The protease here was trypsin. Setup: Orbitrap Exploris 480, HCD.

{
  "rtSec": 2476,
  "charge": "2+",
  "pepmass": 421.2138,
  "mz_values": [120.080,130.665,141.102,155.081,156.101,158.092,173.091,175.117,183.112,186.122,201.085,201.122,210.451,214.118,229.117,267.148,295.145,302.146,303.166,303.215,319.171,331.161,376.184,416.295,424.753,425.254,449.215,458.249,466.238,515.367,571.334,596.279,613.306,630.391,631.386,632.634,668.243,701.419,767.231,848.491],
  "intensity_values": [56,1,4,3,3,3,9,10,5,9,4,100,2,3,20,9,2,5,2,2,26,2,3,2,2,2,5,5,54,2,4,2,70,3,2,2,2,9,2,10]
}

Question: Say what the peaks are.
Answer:
* 120.08 = imm. F
* 158.09 = y1-NH3
* 175.12 = y1
* 201.12 = a2
* 229.12 = b2
* 302.15 = y3-NH3
* 319.17 = y3
* 376.18 = b3
* 449.22 = y4-NH3
* 466.24 = y4
* 596.28 = y5-NH3
* 613.31 = y5

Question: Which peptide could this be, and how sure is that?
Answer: DLFFGSR
Match confidence: 90%

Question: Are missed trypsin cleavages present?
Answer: No missed sites.

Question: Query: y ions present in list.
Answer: y1, y3, y4 and y5.